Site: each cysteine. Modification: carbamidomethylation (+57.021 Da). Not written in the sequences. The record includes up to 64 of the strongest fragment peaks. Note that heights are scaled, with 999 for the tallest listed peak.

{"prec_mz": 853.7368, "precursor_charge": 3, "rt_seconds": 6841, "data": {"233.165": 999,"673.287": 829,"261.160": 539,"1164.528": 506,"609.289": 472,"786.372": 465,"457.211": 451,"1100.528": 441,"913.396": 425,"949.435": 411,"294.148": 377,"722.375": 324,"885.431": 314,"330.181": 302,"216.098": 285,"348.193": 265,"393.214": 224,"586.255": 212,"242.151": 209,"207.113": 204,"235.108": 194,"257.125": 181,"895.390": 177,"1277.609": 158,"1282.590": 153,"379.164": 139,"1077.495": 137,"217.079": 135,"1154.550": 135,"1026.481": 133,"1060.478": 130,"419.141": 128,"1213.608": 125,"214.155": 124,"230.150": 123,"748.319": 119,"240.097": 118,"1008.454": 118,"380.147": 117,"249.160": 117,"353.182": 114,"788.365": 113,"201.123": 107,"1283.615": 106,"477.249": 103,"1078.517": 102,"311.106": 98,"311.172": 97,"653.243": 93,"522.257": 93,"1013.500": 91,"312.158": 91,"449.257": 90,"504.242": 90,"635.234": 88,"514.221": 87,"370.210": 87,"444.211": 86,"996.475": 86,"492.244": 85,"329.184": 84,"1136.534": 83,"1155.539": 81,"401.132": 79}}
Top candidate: LFSFSESDLQQLSQYISEYM(+15.99)K
Confidence: firm
Modifications: oxidation on M20; Molecular formula: C115H171N25O39S; Calculated mass: 2558.1887 Da; Precursor mass error: -0.0 ppm; Explained intensity: 82%; Cleavages seen: 13 of 20; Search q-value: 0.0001; Measured neutral mass: 2558.189 Da
Fragment ions: a2 at 233.165 | y5 at 673.287 | b2 at 261.160 | y9 at 1164.528 | y5-CH4SO at 609.289 | y6 at 786.372 | y3 at 457.211 | y9-CH4SO at 1100.528 | b8 at 913.396 | y7 at 949.435 | y2 at 294.148 | y6-CH4SO at 722.375 | b3-H2O at 330.181 | int. SQ at 216.098 | b3 at 348.193 | y3-CH4SO at 393.214 | y4 at 586.255 | int. LQ at 242.151 | int. FS-CO at 207.113 | int. FS at 235.108 | int. QQ at 257.125 | b8-H2O at 895.390 | y10 at 1277.609 | b11 at 1282.590 | int. SQY at 379.164 | y8 at 1077.495 | b9 at 1026.481 | int. SESD at 419.141 | y10-CH4SO at 1213.608 | int. LQ-CO at 214.155 | y2-CH4SO at 230.150 | int. SEY at 380.147 | int. LS at 201.123 | b4-H2O at 477.249 | int. YM(+15.99) at 311.106 | int. QLS-H2O at 311.172 | y4-CH4SO at 522.257 | y8-CH4SO at 1013.500 | int. LQQ at 370.210 | int. SDLQ at 444.211 | int. LSQY at 492.244 | int. QLS at 329.184 | b10-H2O at 1136.534

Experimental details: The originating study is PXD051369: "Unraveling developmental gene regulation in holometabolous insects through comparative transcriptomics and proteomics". The analysed material came from Bombyx mori. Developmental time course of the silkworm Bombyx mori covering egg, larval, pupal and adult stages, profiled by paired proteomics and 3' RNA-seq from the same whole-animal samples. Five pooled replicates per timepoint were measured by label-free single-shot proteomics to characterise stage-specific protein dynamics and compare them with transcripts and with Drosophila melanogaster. Conditions of this sample: material: whole animal; time: egg, freshly laid (white); stage: egg. The proteins underwent trypsin digestion. Measured on Orbitrap Exploris 480 (HCD).